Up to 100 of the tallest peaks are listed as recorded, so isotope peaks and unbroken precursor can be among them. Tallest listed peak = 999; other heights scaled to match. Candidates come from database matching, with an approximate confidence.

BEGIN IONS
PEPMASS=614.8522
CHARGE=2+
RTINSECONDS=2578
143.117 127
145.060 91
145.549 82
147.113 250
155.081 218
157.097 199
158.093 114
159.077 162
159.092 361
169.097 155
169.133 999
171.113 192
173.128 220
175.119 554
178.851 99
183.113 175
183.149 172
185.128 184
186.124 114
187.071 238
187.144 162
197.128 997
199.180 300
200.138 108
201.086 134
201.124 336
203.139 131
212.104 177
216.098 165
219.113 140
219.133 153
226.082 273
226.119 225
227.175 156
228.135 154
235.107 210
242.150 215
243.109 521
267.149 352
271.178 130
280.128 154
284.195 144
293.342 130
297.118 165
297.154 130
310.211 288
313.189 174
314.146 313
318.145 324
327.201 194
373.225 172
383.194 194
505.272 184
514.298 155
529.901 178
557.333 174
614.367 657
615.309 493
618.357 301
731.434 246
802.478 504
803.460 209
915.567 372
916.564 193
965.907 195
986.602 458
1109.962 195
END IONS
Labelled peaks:
* 175.119 = y1 +R
* 505.272 = y5
* 618.357 = y6 +L
* 731.434 = y7 +L
* 802.478 = y8 +A
* 915.567 = y9 +I
* 986.602 = y10 +A
* 243.109 = b2 +NQ
* 314.146 = b3 +A
* 158.093 = y1-NH3
* 226.082 = b2-NH3
* 297.118 = b3-NH3
* 313.189 = QAI internal
* 916.564 = y9+i
Candidate sequences: {"NQAIALLTTGAR": 0.99}
Modifications: none | Calculated monoisotopic mass: 1227.6935 Da | Mass error: -3.0 ppm | Intensity explained: 26% | Cleavages seen: 7 of 11 | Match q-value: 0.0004 | Protein match: Small ribosomal subunit protein uS7 domain-containing protein (MMYC01_202286, A0A175W8X0) | Location: 156-167 | Measured neutral mass: 1227.690 Da | Cleavage: one end was not made by the enzyme

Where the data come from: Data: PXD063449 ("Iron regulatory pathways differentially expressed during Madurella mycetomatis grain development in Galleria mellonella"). organism=Madurella mycetomatis. Sample conditions: strain: MM55; material: mycelia; treatment: iron limitation; time: 7 days; medium: iron-deplete yeast nitrogen base with glucose and glutamine, pH 6.5; extract: SDS lysate, FASP tryptic digest. Protein cleavage by trypsin. Acquired on Q Exactive with HCD.